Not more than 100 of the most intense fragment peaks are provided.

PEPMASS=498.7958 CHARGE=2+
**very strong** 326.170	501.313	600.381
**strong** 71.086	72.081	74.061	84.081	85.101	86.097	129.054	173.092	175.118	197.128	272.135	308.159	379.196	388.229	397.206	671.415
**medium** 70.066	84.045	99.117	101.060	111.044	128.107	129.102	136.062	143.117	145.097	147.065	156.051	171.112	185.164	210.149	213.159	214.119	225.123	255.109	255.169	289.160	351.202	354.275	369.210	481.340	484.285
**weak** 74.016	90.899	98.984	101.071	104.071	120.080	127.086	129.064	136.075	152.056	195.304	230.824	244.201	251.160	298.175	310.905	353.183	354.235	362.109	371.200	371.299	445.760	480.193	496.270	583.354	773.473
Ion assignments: y1 +R (175.118), y2 +N (289.160), y3 +V (388.229), y4 +I (501.313), y4++ (251.160), y5 +V (600.381), y6 +A (671.415), b2 +[Gln->pyro-Glu]-QI (225.123), b3 +T (326.170), b4 +A (397.206), b5 +V (496.270), y2-NH3 (272.135), y3-NH3 (371.200), y4-NH3 (484.285), y5-NH3 (583.354), b3-H2O (308.159), b4-H2O (379.196), a1 (84.045), a2 (197.128), a3 (298.175), a4 (369.210), int. AV-CO (143.117), int. TA-CO (145.097), int. AV (171.112), int. TA (173.092), int. VI-CO (185.164), int. VI (213.159), int. VN (214.119), imm V (72.081), imm T (74.061), imm L/I (86.097), imm Q (101.071)
Rank 1: [Gln->pyro-Glu]-QITAVIVNR
Posterior probability: 0.99
Other candidates: none in contention
Calculated monoisotopic mass: 995.5764 Da
Bond coverage: 7 of 8
Observed mass: 995.577 Da
Order taken from the database: Q1-I2

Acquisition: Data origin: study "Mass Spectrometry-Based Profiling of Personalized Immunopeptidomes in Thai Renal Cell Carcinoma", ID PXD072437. The biological material was derived from Homo sapiens. Immunopeptidomes of renal cell carcinoma tumours from 13 patients were profiled to find tumour-specific HLA class I ligands and neoantigens. Patient exome sequencing gave personalised protein databases. Peptides were identified by database search and de novo sequencing, and each tumour's peptides were fractionated and run as a fraction series. Conditions of this sample: material: kidney tumour tissue; clinical group: renal cell carcinoma; extract: HLA class I immunopeptides (W6/32 immunoprecipitation); fraction: 3. Take into account that no protease digestion was applied to these peptides. The mass spectrometer was Q Exactive HF.